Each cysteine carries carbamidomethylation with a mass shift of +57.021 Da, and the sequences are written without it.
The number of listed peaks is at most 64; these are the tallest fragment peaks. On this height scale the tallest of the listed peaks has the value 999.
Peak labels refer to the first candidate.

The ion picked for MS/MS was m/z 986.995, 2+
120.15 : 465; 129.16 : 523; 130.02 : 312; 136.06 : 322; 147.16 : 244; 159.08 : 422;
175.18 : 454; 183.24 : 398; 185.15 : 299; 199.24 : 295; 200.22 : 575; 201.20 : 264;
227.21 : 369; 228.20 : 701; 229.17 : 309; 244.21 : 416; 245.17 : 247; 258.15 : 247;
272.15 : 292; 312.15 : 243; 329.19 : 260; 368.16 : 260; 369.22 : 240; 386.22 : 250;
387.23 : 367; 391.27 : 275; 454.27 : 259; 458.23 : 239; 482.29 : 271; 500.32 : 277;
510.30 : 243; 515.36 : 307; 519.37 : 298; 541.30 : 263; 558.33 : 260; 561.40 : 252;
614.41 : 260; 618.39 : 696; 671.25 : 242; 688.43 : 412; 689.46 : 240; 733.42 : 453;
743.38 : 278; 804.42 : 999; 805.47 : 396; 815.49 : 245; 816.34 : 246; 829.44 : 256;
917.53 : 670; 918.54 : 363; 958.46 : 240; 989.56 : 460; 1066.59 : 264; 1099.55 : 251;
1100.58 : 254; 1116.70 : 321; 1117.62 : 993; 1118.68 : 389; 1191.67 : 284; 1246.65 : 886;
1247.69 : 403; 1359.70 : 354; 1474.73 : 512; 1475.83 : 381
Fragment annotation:
175.18  y(1)
200.22  a(2)
228.20  b(2)
312.15  b(3)-NH3
329.19  b(3)
368.16  b(4)-H2O
386.22  b(4)
391.27  y(3)
482.29  b(5)-NH3
519.37  y(4)
614.41  b(6)
618.39  y(5)
733.42  y(6)
804.42  y(7)
805.47  y(7) M+1
917.53  y(8)
918.54  y(8) M+1
1099.55  y(10)-H2O
1100.58  y(10)-NH3
1117.62  y(10)
1118.68  y(10) M+1
1246.65  y(11)
1247.69  y(11) M+1
1359.70  y(12)
1474.73  y(13)
1475.83  y(13) M+1
Top candidate: NLTGLDLEEAIADVQSER [high, 99%]
Molecular formula: C82H137N23O33
Theoretical neutral mass: 1971.9749 Da
Share of listed intensity explained: 50%
Bonds covered: 14 of 17
Protein match: N-terminal amino-acid N(alpha)-acetyltransferase NatA (A0A913XF10)
Position in protein: 150-167
Neutral mass: 1971.975 Da

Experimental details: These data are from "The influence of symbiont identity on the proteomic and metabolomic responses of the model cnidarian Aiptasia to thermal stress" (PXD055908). Sample from Exaiptasia diaphana. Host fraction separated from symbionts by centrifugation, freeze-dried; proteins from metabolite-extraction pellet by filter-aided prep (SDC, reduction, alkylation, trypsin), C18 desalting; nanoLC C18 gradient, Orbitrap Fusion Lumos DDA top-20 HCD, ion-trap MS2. Recorded for this sample: material: host tissue fraction (symbionts removed). The proteins underwent trypsin digestion. Data were collected with HCD fragmentation on Orbitrap Fusion Lumos. Fragments were measured at unit resolution, so match them within 0.5 m/z.